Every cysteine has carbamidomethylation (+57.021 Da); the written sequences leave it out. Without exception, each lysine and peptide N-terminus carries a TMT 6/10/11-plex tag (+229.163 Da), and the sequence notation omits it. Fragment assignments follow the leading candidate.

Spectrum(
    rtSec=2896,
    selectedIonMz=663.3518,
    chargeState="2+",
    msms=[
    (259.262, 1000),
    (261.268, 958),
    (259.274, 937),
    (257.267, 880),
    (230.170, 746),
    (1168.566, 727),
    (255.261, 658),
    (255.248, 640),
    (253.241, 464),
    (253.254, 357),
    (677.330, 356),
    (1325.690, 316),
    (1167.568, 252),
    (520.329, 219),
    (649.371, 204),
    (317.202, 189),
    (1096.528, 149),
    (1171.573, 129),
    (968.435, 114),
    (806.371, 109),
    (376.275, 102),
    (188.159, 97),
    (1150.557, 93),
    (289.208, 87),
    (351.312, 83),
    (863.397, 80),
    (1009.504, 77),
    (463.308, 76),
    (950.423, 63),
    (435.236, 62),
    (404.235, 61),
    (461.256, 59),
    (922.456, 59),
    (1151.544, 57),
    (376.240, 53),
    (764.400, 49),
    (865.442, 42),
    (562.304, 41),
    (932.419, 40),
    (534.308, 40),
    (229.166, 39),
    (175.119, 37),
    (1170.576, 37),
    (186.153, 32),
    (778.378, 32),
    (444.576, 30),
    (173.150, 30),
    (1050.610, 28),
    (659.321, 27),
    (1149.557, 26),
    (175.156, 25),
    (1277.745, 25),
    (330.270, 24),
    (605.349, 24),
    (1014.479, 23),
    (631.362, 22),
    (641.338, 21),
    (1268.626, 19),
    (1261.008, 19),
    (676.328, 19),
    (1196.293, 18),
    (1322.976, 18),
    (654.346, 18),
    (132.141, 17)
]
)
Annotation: 230.17 is tag ion; 289.21 is a1+; 317.20 is b1+; 376.24 is a2+; 376.28 is y1+; 404.24 is b2+; 461.26 is b3+; 463.31 is y2+; 520.33 is y3+; 534.31 is a4+; 562.30 is b4+; 631.36 is y4-H2O+; 649.37 is y4+; 654.35 is precursor-H2O++; 659.32 is b5-H2O+; 677.33 is b5+; 764.40 is y5+; 778.38 is a6+; 806.37 is b6+; 863.40 is b7+; 865.44 is y6+; 932.42 is b8-H2O+; 950.42 is b8+; 1009.50 is y8+; 1325.69 is precursor+
Ranking:
  SSGTDEGSK	99%
Modifications: only the fixed ones; Chemical formula: C48[13C]8H94N12[15N]2O22; Precursor mass error: +1.1 ppm; Matched intensity: 27%; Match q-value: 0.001; Source protein: Nucleoside diphosphate-linked moiety X motif 19, mitochondrial (MGAL_10B063735, A0A8B6D9Y7); Location: 204-212

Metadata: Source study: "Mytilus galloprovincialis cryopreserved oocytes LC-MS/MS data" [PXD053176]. Biological source: Mytilus galloprovincialis. Sample conditions: material: oocytes; multiplexed conditions: seawater control, DMSO 1.5 M, ethylene glycol 1.5 M, each cryoprotectant with flash freezing or monitored slow freezing; fraction: 1. Protein digestion was performed with trypsin. Recorded on LTQ Orbitrap Elite.